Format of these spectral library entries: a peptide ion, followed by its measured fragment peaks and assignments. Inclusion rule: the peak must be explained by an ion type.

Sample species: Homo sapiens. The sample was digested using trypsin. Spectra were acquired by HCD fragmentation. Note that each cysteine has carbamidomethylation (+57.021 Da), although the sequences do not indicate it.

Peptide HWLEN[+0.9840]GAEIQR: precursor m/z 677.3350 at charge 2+
101.072 0.06 <immonium Q>
102.056 0.02 <immonium E>
110.072 0.88 <immonium H>
129.067 0.02 <GA internal>
158.094 0.02 <y1-NH3+>
159.092 0.20 <immonium W>
175.120 0.20 <y1+>
272.179 0.15 <WL-CO internal>
286.154 0.06 <y2-NH3+>
296.152 0.73 <a2+>
300.171 0.06 <WL internal>
303.179 0.02 <y2+>
306.137 0.02 <b2-H2O+>
324.147 1.00 <b2+>
416.263 0.07 <y3+>
419.222 0.17 <b3-H2O+>
429.214 0.02 <WLE internal>
437.233 0.10 <b3+>
566.276 0.11 <b4+>
608.803 0.02 <y10++>
668.329 0.14 <precursor-H2O++>
673.366 0.57 <y6+>
681.303 0.11 <b5+>
770.384 0.03 <y7-H2O+>
788.394 0.41 <y7+>
899.430 0.06 <y8-H2O+>
900.414 0.02 <y8-NH3+>
917.439 0.38 <y8+>
938.411 0.04 <b8+>
1030.522 0.75 <y9+>
1216.601 0.25 <y10+>
Assignment confidence: very high, 99%

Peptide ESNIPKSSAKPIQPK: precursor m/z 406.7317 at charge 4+
101.072 0.05 <immonium Q>
102.056 0.07 <a1+>
129.102 1.00 <y1-H2O+>
130.086 0.04 <y1-NH3+>
147.113 0.08 <y1+>
199.071 0.15 <b2-H2O+>
226.155 0.16 <y2-H2O+>
244.165 0.26 <y2+>
291.684 0.26 <y5++>
313.114 0.15 <b3-H2O+>
313.186 0.01 <PKS internal>
339.203 0.15 <PIQ internal>
354.214 0.05 <y3-H2O+>
355.197 0.07 <y3-NH3+>
355.732 0.02 <y6++>
372.223 0.04 <y3+>
374.203 0.02 <KSSA internal>
394.240 0.13 <y11+++>
434.764 0.03 <y8++>
471.256 0.05 <PKSSA internal>
478.284 0.12 <y9++>
485.307 0.04 <y4+>
542.330 0.08 <y10++>
582.361 0.38 <y5+>
590.856 0.13 <y11++>
599.353 0.08 <PKSSAK internal>
710.457 0.02 <y6+>
937.544 0.04 <y9-H2O+>
Assignment confidence: very high, 99%